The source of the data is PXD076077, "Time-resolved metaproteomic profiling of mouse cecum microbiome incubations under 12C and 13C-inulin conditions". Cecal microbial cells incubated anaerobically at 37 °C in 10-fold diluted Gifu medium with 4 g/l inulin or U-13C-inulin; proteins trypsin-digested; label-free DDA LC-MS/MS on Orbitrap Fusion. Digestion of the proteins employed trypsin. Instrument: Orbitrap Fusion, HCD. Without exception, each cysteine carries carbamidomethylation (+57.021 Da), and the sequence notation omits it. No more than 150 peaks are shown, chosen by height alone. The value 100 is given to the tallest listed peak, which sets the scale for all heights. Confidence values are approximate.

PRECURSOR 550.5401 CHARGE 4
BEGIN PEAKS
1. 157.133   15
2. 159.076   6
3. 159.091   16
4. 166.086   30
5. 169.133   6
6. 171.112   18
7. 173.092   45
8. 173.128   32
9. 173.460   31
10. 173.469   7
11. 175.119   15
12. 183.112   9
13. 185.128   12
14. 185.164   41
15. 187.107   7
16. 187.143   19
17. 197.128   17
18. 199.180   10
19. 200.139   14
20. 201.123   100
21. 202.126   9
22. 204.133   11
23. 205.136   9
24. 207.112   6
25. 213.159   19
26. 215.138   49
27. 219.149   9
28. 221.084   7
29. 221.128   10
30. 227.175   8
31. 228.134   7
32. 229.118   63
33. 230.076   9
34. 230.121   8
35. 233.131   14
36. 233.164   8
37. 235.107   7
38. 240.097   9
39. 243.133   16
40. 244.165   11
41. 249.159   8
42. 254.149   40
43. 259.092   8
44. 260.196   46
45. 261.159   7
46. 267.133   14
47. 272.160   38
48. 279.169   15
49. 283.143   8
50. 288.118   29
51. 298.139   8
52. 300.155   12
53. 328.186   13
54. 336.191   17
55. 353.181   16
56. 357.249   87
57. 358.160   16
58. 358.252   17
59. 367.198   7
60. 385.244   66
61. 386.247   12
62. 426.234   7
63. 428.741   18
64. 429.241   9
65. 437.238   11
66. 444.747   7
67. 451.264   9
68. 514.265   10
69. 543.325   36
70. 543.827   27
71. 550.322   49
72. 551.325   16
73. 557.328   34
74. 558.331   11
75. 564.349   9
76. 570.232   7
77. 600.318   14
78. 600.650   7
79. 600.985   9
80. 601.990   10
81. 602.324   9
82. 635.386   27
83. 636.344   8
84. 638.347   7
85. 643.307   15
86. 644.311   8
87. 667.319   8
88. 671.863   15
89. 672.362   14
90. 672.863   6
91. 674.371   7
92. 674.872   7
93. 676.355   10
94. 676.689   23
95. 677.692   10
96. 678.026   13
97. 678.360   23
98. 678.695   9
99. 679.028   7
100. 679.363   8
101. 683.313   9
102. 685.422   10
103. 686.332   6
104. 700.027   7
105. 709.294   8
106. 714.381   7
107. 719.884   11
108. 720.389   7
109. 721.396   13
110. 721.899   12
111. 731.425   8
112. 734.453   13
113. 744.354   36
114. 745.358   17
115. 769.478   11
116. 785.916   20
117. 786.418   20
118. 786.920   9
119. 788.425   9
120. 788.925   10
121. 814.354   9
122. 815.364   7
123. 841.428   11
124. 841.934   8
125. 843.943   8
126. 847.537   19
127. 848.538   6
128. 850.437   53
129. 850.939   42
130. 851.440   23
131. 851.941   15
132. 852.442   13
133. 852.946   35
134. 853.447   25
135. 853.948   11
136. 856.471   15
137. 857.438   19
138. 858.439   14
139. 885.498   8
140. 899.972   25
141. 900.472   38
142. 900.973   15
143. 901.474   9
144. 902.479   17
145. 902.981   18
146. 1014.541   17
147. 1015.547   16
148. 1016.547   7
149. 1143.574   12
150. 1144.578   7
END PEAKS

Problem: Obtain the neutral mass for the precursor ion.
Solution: Take the m/z, subtract 1.00728, multiply what remains by 4, and you get 2198.131 Da.

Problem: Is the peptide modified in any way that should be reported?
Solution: No, none to report.

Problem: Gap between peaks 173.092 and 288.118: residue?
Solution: Spacing 115.026 -> aspartate (D), residue mass 115.027.

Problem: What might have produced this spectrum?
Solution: TADLVEEVAKEEAEKPAEIK - 0.99

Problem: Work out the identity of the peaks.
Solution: 173.092 [b2], 260.196 [y2], 272.160 [y7(3+)], 279.169 [y5(2+)], 288.118 [b3], 298.139 [int PAE], 300.155 [int ADL], 328.186 [int DLV], 358.160 [int VEE], 426.234 [int AEKP], 557.328 [y5], 558.331 [y5 isotope], 600.318 [y16(3+)], 600.650 [y16(3+) isotope], 600.985 [y16(3+) 2nd isotope], 636.344 [y11(2+)], 671.863 [y12(2+)], 672.362 [y12(2+) isotope], 672.863 [y12(2+) 2nd isotope], 676.355 [y18(3+)], 676.689 [y18(3+) isotope], 685.422 [y6], 700.027 [y19(3+)], 721.396 [y13(2+)], 721.899 [y13(2+) isotope], 785.916 [y14(2+)], 786.418 [y14(2+) isotope], 786.920 [y14(2+) 2nd isotope], 841.428 [y15-H2O(2+)], 841.934 [y15-H2O(2+) isotope], 850.437 [y15(2+)], 850.939 [y15(2+) isotope], 851.440 [y15(2+) 2nd isotope], 851.941 [y15(2+) 3rd isotope], 885.498 [y8], 899.972 [y16(2+)], 900.472 [y16(2+) isotope], 900.973 [y16(2+) 2nd isotope], 901.474 [y16(2+) 3rd isotope], 1014.541 [y9], 1015.547 [y9 isotope], 1016.547 [y9 2nd isotope]

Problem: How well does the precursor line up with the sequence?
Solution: Referenced to the computed m/z of 550.5402, the error is -0.2 ppm.

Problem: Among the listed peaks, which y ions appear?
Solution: y2, y5, y6, y7, y8, y9, y11, y12, y13, y14, y15, y16, y18 and y19.

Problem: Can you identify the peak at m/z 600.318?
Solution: The annotation at m/z 600.318 is y16(3+), which stands for the last 16 residues (VEEVAKEEAEKPAEIK), charge 3+.